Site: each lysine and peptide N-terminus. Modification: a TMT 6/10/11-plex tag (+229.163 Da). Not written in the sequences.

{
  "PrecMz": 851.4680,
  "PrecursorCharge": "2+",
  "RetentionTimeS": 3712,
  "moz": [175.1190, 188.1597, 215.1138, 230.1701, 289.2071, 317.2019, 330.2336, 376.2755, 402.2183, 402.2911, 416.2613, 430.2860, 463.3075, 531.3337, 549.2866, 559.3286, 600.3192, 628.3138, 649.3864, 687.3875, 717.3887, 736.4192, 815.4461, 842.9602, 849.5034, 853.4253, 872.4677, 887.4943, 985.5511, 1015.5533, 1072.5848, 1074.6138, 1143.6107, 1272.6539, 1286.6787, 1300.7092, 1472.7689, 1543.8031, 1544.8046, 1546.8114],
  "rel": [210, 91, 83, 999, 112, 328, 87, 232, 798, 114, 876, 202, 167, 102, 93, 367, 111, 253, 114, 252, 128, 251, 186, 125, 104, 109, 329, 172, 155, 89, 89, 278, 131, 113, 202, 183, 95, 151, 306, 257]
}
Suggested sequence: SLEQQGISVDLAGR - very high, 99%
Mods: only the fixed ones; Elemental formula: C69[13C]4H125N20[15N]O25; Theoretical neutral mass: 1700.9260 Da; Backbone bonds with an ion: 10 of 13; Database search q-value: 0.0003; Residues whose order the peaks leave open: V9-D10, L11-G13
Ion assignments:
175.1190	y1
416.2613	y4
717.3887	y7
887.4943	y9
1015.5533	y10
1143.6107	y11
1272.6539	y12
317.2019	b1
430.2860	b2
559.3286	b3
687.3875	b4
815.4461	b5
872.4677	b6
985.5511	b7
1072.5848	b8
1286.6787	b10
215.1138	y2-NH3
628.3138	y12-NH3 2+
289.2071	a1
402.2911	a2
531.3337	a3
842.9602	precursor-NH3 2+
230.1701	cleaved tag

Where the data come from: Biological source: Drosophila melanogaster. Recorded for this sample: run type: fraction series; strain: w1118; material: thorax (skeletal muscle), male; mixed conditions: age 1 week and 8 weeks; fraction: 13. The peptides come from proteins digested with trypsin. How were the spectra acquired? On Orbitrap Fusion, using HCD.